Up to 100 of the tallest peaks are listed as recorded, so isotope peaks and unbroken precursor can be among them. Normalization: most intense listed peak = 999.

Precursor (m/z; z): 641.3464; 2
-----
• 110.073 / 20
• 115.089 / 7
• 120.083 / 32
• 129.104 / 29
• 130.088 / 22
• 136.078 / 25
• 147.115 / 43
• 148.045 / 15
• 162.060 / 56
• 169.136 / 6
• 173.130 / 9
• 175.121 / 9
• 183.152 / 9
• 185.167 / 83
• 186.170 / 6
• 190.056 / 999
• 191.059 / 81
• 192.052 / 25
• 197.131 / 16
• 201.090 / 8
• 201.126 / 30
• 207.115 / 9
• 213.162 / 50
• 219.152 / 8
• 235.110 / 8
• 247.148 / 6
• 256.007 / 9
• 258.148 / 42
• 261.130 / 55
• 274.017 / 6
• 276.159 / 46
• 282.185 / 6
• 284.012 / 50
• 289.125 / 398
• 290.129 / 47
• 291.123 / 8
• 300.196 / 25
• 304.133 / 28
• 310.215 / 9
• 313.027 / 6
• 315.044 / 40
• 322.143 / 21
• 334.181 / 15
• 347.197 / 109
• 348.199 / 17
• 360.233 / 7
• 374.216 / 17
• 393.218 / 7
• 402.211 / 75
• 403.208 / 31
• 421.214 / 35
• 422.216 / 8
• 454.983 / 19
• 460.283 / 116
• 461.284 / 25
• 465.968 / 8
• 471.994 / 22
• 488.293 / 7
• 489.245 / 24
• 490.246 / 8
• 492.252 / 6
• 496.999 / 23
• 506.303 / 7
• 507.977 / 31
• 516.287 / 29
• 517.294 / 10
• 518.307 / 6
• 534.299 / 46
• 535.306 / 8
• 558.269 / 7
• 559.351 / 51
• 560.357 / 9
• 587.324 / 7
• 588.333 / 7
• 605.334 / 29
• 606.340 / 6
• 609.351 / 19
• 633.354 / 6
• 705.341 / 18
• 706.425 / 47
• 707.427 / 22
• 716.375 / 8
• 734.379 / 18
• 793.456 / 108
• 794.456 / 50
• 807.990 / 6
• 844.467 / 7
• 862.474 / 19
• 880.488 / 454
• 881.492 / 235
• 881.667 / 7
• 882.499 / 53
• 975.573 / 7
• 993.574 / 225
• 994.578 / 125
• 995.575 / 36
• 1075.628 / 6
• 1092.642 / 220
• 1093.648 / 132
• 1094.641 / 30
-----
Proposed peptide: [Acetyl]-M[Oxidation]VLSSFVLAEK (very high, 99%)
PTMs: acetylation on the N-terminus and oxidation on M1; Molecular formula: C58H96N12O18S; Monoisotopic mass: 1280.6686 Da; Mass error: +7.5 ppm; Organism: Homo sapiens; Measured neutral mass: 1280.678 Da; Order not shown by the fragments: none
Peak annotations:
190.056: b1
880.488: y8
289.125: b2
881.492: y8 iso1
993.574: y9
1092.642: y10
1093.648: y10 iso1
994.578: y9 iso1
460.283: y4
347.197: y3
793.456: y7
185.167: int. VL-CO
191.059: b1 iso1
402.211: b3
162.060: a1
261.130: a2
882.499: y8 iso2
559.351: y5
794.456: y7 iso1
213.162: int. VL
290.129: b2 iso1
706.425: y6
276.159: y2
147.115: y1
258.148: y2-H2O
995.575: y9 iso2
421.214: int. SSFV
120.083: imm(F)
201.126: int. LS
129.104: y1-H2O
304.133: int. SSF-H2O
300.196: int. VLS
461.284: y4 iso1
489.245: b4
130.088: y1-NH3
707.427: y6 iso1
322.143: int. SSF
862.474: y8-H2O
609.351: parent-CH4SO(2+)
705.341: b6-H2O
374.216: a3
348.199: y3 iso1
334.181: int. SFV
560.357: y5 iso1
173.130: int. LS-CO
207.115: int. SF-CO
201.090: int. AE
490.246: b4 iso1
235.110: int. SF
219.152: int. FV-CO
422.216: int. SSFV iso1
360.233: int. FVL
558.269: b5-H2O
186.170: int. VL-CO iso1
247.148: int. FV
282.185: int. VLS-H2O

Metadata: This sample is of Homo sapiens origin. Tandem mass spectra were obtained by HCD.